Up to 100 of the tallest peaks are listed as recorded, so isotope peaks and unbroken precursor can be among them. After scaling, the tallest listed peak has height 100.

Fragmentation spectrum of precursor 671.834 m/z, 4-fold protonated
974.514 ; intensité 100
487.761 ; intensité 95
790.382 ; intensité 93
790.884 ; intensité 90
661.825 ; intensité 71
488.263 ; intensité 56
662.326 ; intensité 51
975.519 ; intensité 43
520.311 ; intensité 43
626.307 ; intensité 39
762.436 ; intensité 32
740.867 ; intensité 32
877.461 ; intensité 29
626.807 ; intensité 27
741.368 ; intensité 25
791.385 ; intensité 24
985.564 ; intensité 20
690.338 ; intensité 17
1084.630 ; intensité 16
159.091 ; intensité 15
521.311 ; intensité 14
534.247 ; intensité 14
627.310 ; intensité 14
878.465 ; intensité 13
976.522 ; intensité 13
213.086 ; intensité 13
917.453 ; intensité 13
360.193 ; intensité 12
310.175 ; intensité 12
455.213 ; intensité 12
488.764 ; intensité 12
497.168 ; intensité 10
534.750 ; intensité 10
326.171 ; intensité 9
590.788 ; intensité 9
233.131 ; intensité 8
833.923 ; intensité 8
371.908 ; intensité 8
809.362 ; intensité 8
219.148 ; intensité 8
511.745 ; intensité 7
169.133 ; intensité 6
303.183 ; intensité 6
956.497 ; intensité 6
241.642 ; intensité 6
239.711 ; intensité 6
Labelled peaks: y2 +YK 310.175 | y4 +PI 520.311 | y6 +IE 762.436 | y7 +D 877.461 | y8 +P 974.514 | y8++ 487.761 | b10++ 534.247 | b11++ +L 590.788 | b12++ +A 626.307 | b13++ +A 661.825 | b15++ +WA 790.382 | y8-H2O 956.497 | PD internal 213.086 | PDI internal 326.171 | PDIE internal 455.213 | immonium W 159.091 | y8++ 13C 488.263 | y8++ 13C2 488.764 | y4 13C 521.311 | b10++ 13C 534.750 | b12++ 13C 626.807 | b12++ 13C2 627.310 | b13++ 13C 662.326 | b15++ 13C 790.884 | b15++ 13C2 791.385 | y7 13C 878.465 | y8 13C 975.519 | y8 13C2 976.522
Best match: ITAYHEGGHTLAAWAMPDIEPIYK [0.90]
Molecular formula: C124H182N30O35S; Intensity explained: 82%; Cleavages seen: 10 of 23; Organism: Mycolicibacterium smegmatis; Precursor neutral mass: 2683.307 Da; Residues the ladder does not order: I1-T10, W14-A15, I19-E20, P21-I22, Y23-K24

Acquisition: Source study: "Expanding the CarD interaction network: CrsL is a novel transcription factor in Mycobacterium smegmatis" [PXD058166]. This one is from Mycolicibacterium smegmatis. Sample details: material: cells; genotype: CarD-FLAG; treatment: anhydrotetracycline induction; dose: 1 ng/mL anhydrotetracycline; time: stationary phase (24 h); medium: Middlebrook 7H9 with 0.2% glycerol and 0.05% Tween 80; extract: anti-FLAG immunoprecipitation eluate. Cleaved with trypsin. Which instrument and fragmentation? Orbitrap Fusion Lumos and HCD.